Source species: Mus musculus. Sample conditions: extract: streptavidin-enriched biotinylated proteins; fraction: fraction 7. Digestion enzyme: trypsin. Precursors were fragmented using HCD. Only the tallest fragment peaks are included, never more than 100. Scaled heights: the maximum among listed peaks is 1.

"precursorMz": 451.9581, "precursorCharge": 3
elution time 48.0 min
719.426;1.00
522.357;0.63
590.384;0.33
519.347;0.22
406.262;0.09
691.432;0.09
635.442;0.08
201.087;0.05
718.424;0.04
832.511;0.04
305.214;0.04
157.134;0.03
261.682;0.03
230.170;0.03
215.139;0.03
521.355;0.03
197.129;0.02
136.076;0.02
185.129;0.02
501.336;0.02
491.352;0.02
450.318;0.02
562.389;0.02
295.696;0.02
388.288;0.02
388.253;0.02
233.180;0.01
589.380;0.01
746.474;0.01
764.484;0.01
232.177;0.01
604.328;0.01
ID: (tmtpro)-TLAEIAK(tmtpro), 80%; alternatively (tmtpro)-TLAELAK(tmtpro), 20%
These differ only by I and L, which have the same mass.
Precursor neutral mass: 1352.852 Da
Peak annotations (top candidate): 157.134 = int(LA-CO), 185.129 = int(LA), 201.087 = int(AE), 261.682 = y2^2+, 305.214 = tag ion, 406.262 = b1, 491.352 = a2, 501.336 = b2-H2O, 519.347 = b2, 522.357 = y2, 562.389 = a3, 590.384 = b3, 635.442 = y3, 691.432 = a4, 719.426 = b4, 746.474 = y4-H2O, 764.484 = y4, 832.511 = b5